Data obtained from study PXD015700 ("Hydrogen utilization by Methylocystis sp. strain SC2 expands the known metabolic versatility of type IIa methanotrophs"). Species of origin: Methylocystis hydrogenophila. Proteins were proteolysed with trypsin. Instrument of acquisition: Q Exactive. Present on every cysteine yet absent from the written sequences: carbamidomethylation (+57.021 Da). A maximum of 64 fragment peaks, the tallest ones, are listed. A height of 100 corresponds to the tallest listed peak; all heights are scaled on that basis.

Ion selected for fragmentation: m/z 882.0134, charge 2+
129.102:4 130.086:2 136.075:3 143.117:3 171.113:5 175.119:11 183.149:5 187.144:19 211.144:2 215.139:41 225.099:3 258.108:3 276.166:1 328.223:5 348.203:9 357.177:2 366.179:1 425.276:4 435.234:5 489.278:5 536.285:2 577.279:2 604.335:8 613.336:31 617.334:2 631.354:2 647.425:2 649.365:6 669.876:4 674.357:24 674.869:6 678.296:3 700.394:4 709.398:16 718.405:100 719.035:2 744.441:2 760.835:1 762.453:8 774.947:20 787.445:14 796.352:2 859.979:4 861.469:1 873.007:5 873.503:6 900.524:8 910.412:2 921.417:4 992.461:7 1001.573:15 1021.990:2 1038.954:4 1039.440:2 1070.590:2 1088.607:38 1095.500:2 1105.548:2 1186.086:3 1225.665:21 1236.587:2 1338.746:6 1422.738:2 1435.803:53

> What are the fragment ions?
175.119 = y1, 276.166 = y2, 489.278 = y5, 617.334 = y6, 674.357 = y7, 787.445 = y8, 900.524 = y9, 1001.573 = y10, 1088.607 = y11, 1225.665 = y12, 613.336 = y12 2+, 1338.746 = y13, 669.876 = y13 2+, 1435.803 = y14, 718.405 = y14 2+, 774.947 = y15 2+, 215.139 = b2, 328.223 = b3, 425.276 = b4, 762.453 = b7, 1070.590 = y11-H2O, 604.335 = y12-H2O 2+, 709.398 = y14-H2O 2+, 187.144 = a2, 873.007 = precursor-H2O 2+, 873.503 = precursor-NH3 2+, 143.117 = int IG-CO, 171.113 = int IG, 183.149 = int IP-CO, 211.144 = int IP, 225.099 = int HS, 348.203 = int PLH, 435.234 = int PLHS, 536.285 = int PLHST, 649.365 = int PLHSTL

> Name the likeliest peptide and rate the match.
TLIPLHSTLIGQGGVTR, 0.99

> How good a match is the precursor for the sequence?
The error is +1.2 ppm relative to the theoretical m/z of 882.0123.

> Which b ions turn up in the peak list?
b2, b3, b4 and b7.